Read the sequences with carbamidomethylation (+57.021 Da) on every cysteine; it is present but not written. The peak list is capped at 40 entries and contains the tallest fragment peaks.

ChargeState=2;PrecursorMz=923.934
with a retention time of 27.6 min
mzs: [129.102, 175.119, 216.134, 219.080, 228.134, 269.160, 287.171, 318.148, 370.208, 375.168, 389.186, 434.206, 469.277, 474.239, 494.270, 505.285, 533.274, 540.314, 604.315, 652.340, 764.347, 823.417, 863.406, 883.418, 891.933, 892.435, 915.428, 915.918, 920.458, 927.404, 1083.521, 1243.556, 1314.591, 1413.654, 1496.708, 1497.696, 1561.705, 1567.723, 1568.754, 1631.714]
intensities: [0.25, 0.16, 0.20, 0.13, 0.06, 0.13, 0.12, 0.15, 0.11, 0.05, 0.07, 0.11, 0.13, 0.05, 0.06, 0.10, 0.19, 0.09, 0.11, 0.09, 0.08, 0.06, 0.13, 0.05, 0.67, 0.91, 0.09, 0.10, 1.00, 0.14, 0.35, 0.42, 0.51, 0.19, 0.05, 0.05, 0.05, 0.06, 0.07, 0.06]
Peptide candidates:
  SKAM(ox)VACYPGNGTGYVR - 99%
Formula: C78H123N23O25S2 | Matched intensity: 87% | Cleavages seen: 10 of 16 | Neutral mass: 1845.853 Da | Order not shown by the fragments: S1-K2, P9-N11, G12-T13, G14-V16
Identified fragments: y1 = 175.119, b2 = 216.134, internal AM(ox) = 219.080, b3-H2O = 269.160, b3 = 287.171, internal AM(ox)V = 318.148, b4-CH4SO = 370.208, internal AM(ox)VA = 389.186, b4 = 434.206, b5-CH4SO = 469.277, y4 = 494.270, b5 = 533.274, b6-CH4SO = 540.314, b6 = 604.315, y6 = 652.340, b7 = 764.347, b8-CH4SO = 863.406, p-CH4SO 2+ = 891.933, p-CH4SO 2+ isotope = 892.435, p-NH3 2+ = 915.428, y9 = 920.458, b8 = 927.404, y10 = 1083.521, y11 = 1243.556, y12 = 1314.591, y13 = 1413.654, y15-CH4SO = 1567.723, y15 = 1631.714

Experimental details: Species sampled: Homo sapiens. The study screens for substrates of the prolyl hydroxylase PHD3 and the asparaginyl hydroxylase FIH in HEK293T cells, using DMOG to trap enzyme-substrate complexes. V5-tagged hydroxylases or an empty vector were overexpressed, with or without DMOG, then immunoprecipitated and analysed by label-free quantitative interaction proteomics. The sample was digested using trypsin. Fragmentation technique: HCD.